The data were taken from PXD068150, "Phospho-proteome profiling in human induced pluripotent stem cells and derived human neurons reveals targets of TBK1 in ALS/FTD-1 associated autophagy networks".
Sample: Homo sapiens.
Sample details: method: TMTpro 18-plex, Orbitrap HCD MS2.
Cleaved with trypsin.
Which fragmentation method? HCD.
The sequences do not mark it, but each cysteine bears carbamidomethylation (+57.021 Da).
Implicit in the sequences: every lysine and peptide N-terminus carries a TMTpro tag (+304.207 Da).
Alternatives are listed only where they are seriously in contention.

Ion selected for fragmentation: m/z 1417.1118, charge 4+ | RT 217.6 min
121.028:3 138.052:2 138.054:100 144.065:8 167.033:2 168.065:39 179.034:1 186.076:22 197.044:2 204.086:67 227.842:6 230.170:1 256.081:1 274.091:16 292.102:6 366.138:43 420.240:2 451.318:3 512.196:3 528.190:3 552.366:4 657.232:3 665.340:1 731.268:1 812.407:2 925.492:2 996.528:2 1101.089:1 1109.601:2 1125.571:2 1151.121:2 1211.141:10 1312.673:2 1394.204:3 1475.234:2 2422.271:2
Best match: DASSFLAEWQNITK, glycosylated (about 3447 Da of glycan, composition uncertain), 0.90
Precursor neutral mass: 5664.418 Da
Peak assignments:
  138.054 ox HexNAc fragment
  204.086 ox HexNAc
  366.138 ox HexHexNAc
  168.065 ox HexNAc-2H2O
  186.076 ox HexNAc-H2O
  274.091 ox NeuAc-H2O
  1211.141 Y1++
  144.065 ox HexNAc fragment
  292.102 ox NeuAc
  552.366 y(2)+
  657.232 ox HexHexNAcNeuAc
  451.318 y(1)+
  512.196 ox HexHexNAcFuc
  528.190 ox Hex2HexNAc
  1109.601 Y0++
  1312.673 Y2++
  925.492 b(6)+
  420.240 b(1)+
  1125.571 b(8)+
  812.407 b(5)+
  996.528 b(7)+
  665.340 b(4)+